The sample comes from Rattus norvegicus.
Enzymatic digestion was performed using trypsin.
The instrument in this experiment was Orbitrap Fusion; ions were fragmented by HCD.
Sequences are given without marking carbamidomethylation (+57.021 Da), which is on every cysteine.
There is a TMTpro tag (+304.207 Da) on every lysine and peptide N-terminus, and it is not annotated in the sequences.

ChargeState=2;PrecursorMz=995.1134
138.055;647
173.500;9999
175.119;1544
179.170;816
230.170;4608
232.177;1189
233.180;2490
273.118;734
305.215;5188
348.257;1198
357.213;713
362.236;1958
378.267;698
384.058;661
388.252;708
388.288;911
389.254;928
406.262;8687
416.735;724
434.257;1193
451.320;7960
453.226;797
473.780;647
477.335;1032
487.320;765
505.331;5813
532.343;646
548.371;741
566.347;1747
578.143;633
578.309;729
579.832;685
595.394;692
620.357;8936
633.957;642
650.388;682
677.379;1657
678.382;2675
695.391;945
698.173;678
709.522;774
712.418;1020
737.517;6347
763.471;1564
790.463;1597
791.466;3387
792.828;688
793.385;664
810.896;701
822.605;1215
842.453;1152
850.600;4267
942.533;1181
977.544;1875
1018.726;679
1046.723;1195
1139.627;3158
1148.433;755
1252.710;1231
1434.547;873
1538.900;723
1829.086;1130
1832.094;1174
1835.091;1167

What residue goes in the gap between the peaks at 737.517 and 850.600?
Delta = 113.083; match: leucine or isoleucine (L/I) (residue mass 113.084).

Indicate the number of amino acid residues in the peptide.
9 residues long.

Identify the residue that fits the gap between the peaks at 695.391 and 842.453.
The distance between the peaks is 147.062, which fits the residue mass of phenylalanine (F), 147.068.

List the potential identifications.
KLPVTFEDK
Posterior probability: 99%
Could also be: none

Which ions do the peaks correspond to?
451.320 → y1
566.347 → y2
695.391 → y3
842.453 → y4
1139.627 → y7
1252.710 → y8
737.517 → b1
850.600 → b2
1046.723 → b4
1538.900 → b8
677.379 → y3-H2O
709.522 → a1
822.605 → a2
1018.726 → a4
305.215 → cleaved tag

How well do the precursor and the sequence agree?
We calculate m/z 995.1137, so the error is -0.3 ppm.

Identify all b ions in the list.
b1, b2, b4 and b8.